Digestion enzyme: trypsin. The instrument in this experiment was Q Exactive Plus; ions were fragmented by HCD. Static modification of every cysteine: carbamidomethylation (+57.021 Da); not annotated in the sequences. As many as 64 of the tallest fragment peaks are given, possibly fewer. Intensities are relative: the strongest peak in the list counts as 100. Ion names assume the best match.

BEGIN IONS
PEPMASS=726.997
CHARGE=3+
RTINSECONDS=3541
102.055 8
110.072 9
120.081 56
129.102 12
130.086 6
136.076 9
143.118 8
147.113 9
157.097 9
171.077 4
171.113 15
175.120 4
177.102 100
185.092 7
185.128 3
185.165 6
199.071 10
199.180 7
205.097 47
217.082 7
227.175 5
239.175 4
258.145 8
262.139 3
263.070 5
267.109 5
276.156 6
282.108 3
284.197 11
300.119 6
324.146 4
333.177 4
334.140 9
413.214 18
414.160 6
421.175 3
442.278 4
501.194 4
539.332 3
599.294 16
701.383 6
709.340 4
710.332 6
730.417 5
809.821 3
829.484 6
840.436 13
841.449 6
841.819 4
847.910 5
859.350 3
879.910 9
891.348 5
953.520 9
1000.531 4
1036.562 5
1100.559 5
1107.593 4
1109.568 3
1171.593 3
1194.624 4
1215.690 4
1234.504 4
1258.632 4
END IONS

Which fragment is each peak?
- y1 +K, 147.113
- y2 +E, 276.156
- y3 +H, 413.214
- y4 +W, 599.294
- y6 +LQ, 840.436
- y7 +L, 953.520
- y8 +M[Oxidation], 1100.559
- y9 +A, 1171.593
- y10 +S, 1258.632
- y15(2+), 879.910
- b2 +GF, 205.097
- b3 +E, 334.140
- b4 +S, 421.175
- y1-18, 129.102
- y1-17, 130.086
- y2-18, 258.145
- y5-18, 709.340
- y5-17, 710.332
- y8-64, 1036.562
- y9-64, 1107.593
- y10-64, 1194.624
- y15-64(2+), 847.910
- a2, 177.102
- internal-SP-28, 157.097
- internal-SP, 185.092
- internal-ES-18, 199.071
- internal-LL-28, 199.180
- internal-ES, 217.082
- internal-LL, 227.175
- internal-HE, 267.109
- internal-PSD-18, 282.108
- internal-PSD, 300.119
- internal-WH, 324.146
- internal-PSDN, 414.160
- internal-PSDNS, 501.194
- imm. E, 102.055
- imm. H, 110.072
- imm. F, 120.081

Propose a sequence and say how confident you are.
GFESPSDNSSAM[Oxidation]LLQWHEK, 0.99

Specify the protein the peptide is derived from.
Actin-related protein 2/3 complex subunit 5 (ARPC5, O15511), residues 113 to 131.

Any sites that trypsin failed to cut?
None.

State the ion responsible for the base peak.
m/z 177.102 is labelled a2, which refers to the first 2 residues (GF), charge 1+, minus CO.

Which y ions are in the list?
y1, y2, y3, y4, y6, y7, y8, y9, y10 and y15.